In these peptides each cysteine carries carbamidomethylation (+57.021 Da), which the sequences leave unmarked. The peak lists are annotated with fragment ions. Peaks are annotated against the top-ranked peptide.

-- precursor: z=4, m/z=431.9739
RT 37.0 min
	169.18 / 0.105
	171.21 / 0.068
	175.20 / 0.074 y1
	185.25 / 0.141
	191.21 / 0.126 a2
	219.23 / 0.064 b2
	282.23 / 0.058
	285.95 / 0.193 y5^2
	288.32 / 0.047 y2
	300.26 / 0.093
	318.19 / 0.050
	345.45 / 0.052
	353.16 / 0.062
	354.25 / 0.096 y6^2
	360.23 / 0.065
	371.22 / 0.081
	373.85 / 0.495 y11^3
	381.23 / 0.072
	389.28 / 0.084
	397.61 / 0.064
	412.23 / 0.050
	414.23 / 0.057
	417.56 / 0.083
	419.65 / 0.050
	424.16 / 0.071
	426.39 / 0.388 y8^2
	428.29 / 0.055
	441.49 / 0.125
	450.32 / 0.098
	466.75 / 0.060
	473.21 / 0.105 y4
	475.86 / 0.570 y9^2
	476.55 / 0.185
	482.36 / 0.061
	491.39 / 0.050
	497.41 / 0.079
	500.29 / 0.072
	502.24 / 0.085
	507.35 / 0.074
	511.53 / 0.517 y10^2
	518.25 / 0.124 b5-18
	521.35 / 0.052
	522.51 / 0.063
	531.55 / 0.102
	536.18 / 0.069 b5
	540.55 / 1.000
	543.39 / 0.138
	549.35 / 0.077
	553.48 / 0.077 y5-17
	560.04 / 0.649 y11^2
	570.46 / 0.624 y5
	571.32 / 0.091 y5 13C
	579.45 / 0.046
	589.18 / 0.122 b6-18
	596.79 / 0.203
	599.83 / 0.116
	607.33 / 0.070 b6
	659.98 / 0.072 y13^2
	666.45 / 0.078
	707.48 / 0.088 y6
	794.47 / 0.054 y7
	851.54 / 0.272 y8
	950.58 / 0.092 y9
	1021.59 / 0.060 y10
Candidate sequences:
#1 SMSTEAPAVGSHPGKLR	99%
Elemental formula: C72H121N23O24S; Error: -0.6 ppm; Explained intensity: 55%; Cleavages seen: 13 of 16; Protein: Drebrin-like protein isoform X1 (DBNL, A0A6J0UGD5); Location: 300-316; Neutral mass: 1723.866 Da; Residues the ladder does not order: S1-M2, S3-T4, G14-K15

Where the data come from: Derived from Pogona vitticeps. The sample was digested using trypsin. The peptides were measured on Orbitrap Fusion Lumos. Low-resolution MS/MS; allow 0.5 m/z on fragment masses.